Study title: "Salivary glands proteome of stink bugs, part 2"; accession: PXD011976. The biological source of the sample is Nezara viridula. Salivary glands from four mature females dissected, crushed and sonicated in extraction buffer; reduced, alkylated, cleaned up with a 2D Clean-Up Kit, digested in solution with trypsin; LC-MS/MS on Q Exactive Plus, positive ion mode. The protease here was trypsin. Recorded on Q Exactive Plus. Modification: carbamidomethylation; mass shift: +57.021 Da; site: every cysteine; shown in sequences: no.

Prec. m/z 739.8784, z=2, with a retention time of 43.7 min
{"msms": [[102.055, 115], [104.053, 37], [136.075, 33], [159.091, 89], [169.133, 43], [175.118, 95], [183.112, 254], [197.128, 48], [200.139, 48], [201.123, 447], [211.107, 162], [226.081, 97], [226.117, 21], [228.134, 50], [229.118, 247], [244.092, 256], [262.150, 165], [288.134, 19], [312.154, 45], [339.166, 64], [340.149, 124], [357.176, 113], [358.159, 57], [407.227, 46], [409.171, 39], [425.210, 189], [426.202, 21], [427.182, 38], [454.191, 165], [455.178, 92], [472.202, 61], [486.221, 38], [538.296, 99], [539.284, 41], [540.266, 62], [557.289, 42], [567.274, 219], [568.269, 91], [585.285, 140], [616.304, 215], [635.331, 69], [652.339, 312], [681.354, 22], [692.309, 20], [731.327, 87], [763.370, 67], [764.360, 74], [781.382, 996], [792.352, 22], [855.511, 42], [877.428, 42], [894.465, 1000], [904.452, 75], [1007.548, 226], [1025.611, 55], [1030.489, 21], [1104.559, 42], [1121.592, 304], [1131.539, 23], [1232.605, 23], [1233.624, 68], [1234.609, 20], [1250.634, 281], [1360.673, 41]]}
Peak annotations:
y1 +R	175.118
y2 +S	262.150
y3 +Y	425.210
y4 +L	538.296
y5 +N	652.339
y6 +E	781.382
y7 +I	894.465
y8 +L	1007.548
y9 +N	1121.592
y10 +E	1250.634
b2 +EV	229.118
b3 +E	358.159
b4 +N	472.202
b5 +L	585.285
y6-H2O	763.370
y6-NH3	764.360
y9-NH3	1104.559
b2-H2O	211.107
b3-H2O	340.149
b4-H2O	454.191
b4-NH3	455.178
b5-H2O	567.274
a1	102.055
a2	201.123
a5	557.289
internal NL-CO	200.139
internal EN-H2O	226.081
internal NL	228.134
internal EN	244.092
internal ENL-H2O	339.166
internal ENL	357.176
Y immonium	136.075
Interpretation: EVENLIENLYSR
How sure: confident, 99%
PTMs: none; Calculated mass: 1477.7413 Da; Mass error: +0.7 ppm; Backbone bonds with an ion: 10 of 11; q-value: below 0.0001; Protein: Chloride intracellular channel (NEZAVI_LOCUS15233, A0A9P0HUD2); Species: Nezara viridula; Measured neutral mass: 1477.742 Da; Order not shown by the fragments: E1-V2